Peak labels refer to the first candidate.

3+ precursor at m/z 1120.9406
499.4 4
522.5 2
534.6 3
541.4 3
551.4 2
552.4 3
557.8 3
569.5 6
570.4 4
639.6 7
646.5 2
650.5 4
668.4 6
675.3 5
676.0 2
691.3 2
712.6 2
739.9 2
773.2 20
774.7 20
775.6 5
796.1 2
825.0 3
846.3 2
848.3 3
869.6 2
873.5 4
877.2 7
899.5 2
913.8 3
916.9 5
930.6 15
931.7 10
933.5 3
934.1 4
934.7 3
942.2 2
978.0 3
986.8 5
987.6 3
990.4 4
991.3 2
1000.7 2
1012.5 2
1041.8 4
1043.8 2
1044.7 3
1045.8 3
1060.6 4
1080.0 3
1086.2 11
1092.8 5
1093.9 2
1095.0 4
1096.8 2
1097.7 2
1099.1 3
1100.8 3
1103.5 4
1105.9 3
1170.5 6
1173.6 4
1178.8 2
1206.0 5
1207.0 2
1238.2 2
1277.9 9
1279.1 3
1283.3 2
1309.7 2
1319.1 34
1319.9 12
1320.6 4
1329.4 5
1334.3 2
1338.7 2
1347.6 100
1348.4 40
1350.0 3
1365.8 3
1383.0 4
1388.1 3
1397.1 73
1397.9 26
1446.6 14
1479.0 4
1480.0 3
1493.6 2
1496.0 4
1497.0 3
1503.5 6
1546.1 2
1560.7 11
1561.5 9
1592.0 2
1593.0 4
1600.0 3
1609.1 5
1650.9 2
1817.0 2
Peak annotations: 1347.6 (y26(2+)); 1397.1 (y27(2+)); 1319.1 (y25(2+)); 774.7 (y7); 773.2 (y15(2+)); 930.6 (y9); 1446.6 (y28(2+)); 1560.7 (y30(2+)); 931.7 (y9 iso1); 1277.9 (y12); 877.2 (y17(2+)); 668.4 (b6); 569.5 (b5); 1609.1 (b15); 1206.0 (y23(2+)); 775.6 (y7 iso1); 499.4 (y4); 650.5 (b6-H2O); 1383.0 (b13); 1479.0 (b14-NH3); 990.4 (y19(2+)); 1496.0 (b14); 1480.0 (b14-NH3 iso1); 1497.0 (b14 iso1); 1279.1 (y12 iso1); 1365.8 (b13-NH3); 1043.8 (y10); 1178.8 (b11); 1817.0 (b17); 1592.0 (b15-NH3); 1096.8 (y11-H2O)
Candidate: QIDLVVGPEARGFIIGC(triox)PVAYALGVGFAPVRK (90%)
Formula: C154H246N40O42S; Error: -1.9 ppm; Bond coverage: 16 of 31; Organism: Bacillus subtilis

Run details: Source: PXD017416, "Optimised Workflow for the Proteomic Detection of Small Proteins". The analysed material came from Bacillus subtilis subsp. subtilis str. 168. Sample conditions: strain: 168 trp+; material: cells (intracellular proteins); extract: Lys-C digest; method: LTQ Orbitrap Elite, CID. Fragmentation = CID. MS2 resolution: low (0.5 m/z tolerance).